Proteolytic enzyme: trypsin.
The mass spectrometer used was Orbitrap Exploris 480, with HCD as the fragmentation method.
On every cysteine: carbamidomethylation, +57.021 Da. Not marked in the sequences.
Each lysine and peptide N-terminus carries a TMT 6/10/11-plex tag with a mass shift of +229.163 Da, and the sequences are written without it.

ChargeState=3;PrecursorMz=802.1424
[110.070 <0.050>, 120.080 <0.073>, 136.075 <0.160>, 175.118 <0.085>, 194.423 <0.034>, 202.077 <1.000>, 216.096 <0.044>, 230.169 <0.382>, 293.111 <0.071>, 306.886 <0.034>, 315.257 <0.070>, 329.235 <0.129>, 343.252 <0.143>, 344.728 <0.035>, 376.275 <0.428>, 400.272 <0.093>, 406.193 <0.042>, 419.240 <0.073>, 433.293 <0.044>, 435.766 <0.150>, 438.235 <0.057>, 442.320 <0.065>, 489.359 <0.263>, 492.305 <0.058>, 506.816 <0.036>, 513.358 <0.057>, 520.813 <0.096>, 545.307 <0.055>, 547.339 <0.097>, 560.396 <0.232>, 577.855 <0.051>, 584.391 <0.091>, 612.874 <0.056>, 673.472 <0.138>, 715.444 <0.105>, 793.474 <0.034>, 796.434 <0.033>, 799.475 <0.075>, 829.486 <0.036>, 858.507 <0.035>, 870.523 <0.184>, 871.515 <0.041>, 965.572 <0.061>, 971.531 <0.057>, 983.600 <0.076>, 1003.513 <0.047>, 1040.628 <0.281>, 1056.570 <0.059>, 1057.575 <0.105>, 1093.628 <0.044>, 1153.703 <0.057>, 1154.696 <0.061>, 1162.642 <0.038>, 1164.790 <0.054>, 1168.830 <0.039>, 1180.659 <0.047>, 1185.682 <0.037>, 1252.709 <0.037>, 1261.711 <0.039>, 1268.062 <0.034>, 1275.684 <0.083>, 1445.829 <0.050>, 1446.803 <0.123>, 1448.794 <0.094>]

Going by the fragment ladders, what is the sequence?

For precursor m/z 802.1424 and charge 3+: neutral mass 2403.405 Da.

Here is the y series, read from the C-terminus and starting from water plus a proton (19.018):
y1 376.275: +357.257 = K(+229.16)
y2 489.359: +113.084 = L/I
y3 560.396: +71.037 = A
y4 673.472: +113.076 = L/I
y6 965.572: +292.100 = possibly E + Y
y 1093.628: +128.056 = possibly Q, or A + G
y 1180.659: +87.031 = S
Delta (MH+ - last y): 1223.75 = an open gap

b series | from N-terminus | start H+ (1.007):
b1 343.252: +342.245 = L/I with the terminal +229.16
b2 400.272: +57.020 = G
b3 513.358: +113.086 = L/I
b4 584.391: +71.033 = A
b6 799.475: +215.084 = possibly N + T, or Q + S
b7 870.523: +71.048 = A
b8 983.600: +113.077 = L/I
b9 1040.628: +57.028 = G
b10 1153.703: +113.075 = L/I

Joining the ladders at b 1153.703 and y 1180.659: 71.06 = A

Combined: LGLA[gap 215.084]ALGLAS[gap 128.056][gap 292.100]LALK. These steps give only the mass of each gap. L stands for leucine or isoleucine, which have the same mass.

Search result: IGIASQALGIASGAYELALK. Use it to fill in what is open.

215.084 Da is SQ, whose residues add up to 215.091.
128.056 Da is GA, whose residues add up to 128.059.
292.100 Da is YE, whose residues add up to 292.106.
Total: 2403.414 Da calculated, 2403.405 Da from the precursor.

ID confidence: 0.99
Marked peaks: y_1+ at 376.28, y_2+ at 489.36, y_3+ at 560.40, y_4+ at 673.47, y_6+ at 965.57, y_8+ at 1093.63, y_9+ at 1180.66, b_1+ at 343.25, b_2+ at 400.27, b_3+ at 513.36, b_4+ at 584.39, b_6+ at 799.48, b_7+ at 870.52, b_8+ at 983.60, b_9+ at 1040.63, b_10+ at 1153.70, y_9-H2O+ at 1162.64, y_15-H2O++ at 858.51, a_1+ at 315.26, int. ASG at 216.10, int. YEL at 406.19, Y immonium at 136.08, cleaved tag at 230.17